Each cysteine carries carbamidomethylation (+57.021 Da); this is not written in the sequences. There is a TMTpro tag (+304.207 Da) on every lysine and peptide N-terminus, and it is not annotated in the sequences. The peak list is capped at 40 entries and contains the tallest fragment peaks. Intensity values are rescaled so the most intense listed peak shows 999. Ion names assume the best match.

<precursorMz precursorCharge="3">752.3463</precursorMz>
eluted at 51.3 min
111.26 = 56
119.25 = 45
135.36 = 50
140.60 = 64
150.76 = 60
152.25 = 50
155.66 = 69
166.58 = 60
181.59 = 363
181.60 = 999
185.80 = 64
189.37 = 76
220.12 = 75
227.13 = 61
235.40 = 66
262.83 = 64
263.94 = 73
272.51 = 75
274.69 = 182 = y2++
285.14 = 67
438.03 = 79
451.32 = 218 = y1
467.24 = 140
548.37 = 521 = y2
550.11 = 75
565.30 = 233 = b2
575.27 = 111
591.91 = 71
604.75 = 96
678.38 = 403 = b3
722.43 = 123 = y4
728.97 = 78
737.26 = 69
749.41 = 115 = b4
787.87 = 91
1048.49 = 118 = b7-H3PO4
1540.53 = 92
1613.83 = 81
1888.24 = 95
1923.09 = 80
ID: EMLAS(ph)DDEEESSPK
Confidence: 0.99
Modified residues: phosphorylation on S5 | Molecular formula: C78[13C]14H150N17[15N]4O39PS | Monoisotopic mass: 2254.0209 Da | Share of listed intensity explained: 35% | Protein's organism: Mus musculus | Measured neutral mass: 2254.017 Da

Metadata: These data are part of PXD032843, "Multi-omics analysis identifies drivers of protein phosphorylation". In terms of species, the sample is from Mus musculus. Sample details: strain: Collaborative Cross strains (mixed in multiplex); material: heart; treatment: fasted 6 hours; extract: Fe-NTA phosphopeptide enrichment; multiplexed samples: male and female mice of 58 Collaborative Cross strains plus pooled reference. Digestion protease: trypsin. Which fragmentation method? HCD.